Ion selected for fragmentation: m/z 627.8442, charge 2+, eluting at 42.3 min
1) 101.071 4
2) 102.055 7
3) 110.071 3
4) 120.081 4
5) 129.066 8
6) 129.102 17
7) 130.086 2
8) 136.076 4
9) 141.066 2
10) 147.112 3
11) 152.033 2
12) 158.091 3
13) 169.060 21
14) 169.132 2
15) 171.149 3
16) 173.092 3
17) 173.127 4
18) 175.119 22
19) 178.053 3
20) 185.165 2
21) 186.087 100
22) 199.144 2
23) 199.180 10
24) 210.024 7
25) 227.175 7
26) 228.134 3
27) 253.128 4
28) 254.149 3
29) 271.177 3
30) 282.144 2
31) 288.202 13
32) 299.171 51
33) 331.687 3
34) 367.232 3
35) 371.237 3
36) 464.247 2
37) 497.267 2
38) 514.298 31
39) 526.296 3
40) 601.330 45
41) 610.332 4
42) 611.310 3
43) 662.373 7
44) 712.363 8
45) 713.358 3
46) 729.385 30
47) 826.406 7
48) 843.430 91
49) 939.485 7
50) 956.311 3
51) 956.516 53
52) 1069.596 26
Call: GQLLNQSPELR
Estimated probability: 99%
Modified residues: none; Molecular formula: C53H91N17O18; Theoretical neutral mass: 1253.6728 Da; Mass error: +0.8 ppm; Explained intensity: 84%; Bond coverage: 8 of 10; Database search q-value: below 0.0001; Protein match: Uncharacterized protein (RAM_00205, A0A9R0NQ32); Position in protein: 118-128; Taxon: Amycolatopsis mediterranei; Order not shown by the fragments: G1-Q2, P8-E9
Marked peaks:
m/z 186.09: b2
m/z 843.43: y7
m/z 956.52: y8
m/z 299.17: b3
m/z 601.33: y5
m/z 514.30: y4
m/z 729.39: y6
m/z 1069.60: y9
m/z 175.12: y1
m/z 169.06: b2-NH3
m/z 288.20: y2
m/z 199.18: int. LL-CO
m/z 712.36: y6-NH3
m/z 826.41: y7-NH3
m/z 939.49: y8-NH3
m/z 227.18: int. LL
m/z 102.06: E immonium
m/z 101.07: Q immonium
m/z 526.30: b5
m/z 271.18: a3
m/z 158.09: a2
m/z 228.13: int. LN
m/z 282.14: b3-NH3
m/z 497.27: y4-NH3

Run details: Sample: Amycolatopsis mediterranei S699. Sample details: material: cells. The proteins were cleaved with trypsin. Tandem mass spectra were obtained on Q Exactive.